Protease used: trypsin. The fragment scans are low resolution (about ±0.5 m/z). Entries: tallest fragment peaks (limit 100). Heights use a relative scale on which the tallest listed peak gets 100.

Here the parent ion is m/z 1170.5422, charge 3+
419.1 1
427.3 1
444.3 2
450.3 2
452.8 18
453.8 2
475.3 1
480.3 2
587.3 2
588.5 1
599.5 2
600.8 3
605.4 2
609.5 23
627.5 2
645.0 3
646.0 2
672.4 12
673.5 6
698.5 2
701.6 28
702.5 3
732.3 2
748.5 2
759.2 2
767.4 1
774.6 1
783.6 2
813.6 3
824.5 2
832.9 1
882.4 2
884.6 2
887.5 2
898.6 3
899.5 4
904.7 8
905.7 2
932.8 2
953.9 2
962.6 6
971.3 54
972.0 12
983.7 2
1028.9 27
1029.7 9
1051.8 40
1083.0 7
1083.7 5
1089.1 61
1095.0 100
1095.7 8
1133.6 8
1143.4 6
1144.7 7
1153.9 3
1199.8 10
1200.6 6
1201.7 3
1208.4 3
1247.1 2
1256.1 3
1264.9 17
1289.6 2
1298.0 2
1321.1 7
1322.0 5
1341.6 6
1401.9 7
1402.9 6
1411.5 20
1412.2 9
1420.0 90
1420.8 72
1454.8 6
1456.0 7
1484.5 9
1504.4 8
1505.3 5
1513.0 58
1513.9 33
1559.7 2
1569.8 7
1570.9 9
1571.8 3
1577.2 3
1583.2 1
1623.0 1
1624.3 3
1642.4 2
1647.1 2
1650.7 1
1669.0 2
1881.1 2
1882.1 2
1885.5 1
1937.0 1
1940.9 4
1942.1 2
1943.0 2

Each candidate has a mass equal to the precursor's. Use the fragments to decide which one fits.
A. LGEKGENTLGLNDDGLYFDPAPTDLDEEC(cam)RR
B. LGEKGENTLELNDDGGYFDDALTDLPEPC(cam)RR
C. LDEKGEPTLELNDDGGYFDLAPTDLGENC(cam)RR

Which one? C, LDEKGEPTLELNDDGGYFDLAPTDLGENC(cam)RR.

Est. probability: 99%
Annotation: 452.8 is y7++, 587.3 is y4-H2O+, 609.5 is y10++, 645.0 is y11++, 672.4 is b6+, 673.5 is b6+ 13C, 701.6 is y12++, 904.7 is y7+ or y15-H2O++, 971.3 is y17++, 1028.9 is y18++, 1051.8 is y28+++, 1095.0 is y29+++, 1199.8 is y21++, 1401.9 is y12+, 1402.9 is y12+ 13C, 1411.5 is y25-NH3++, 1420.0 is y25++, 1454.8 is b13+, 1456.0 is b13+ 13C, 1484.5 is y26++, 1513.0 is y27++, 1569.8 is b14+, 1570.9 is b14+ 13C, 1940.9 is y17+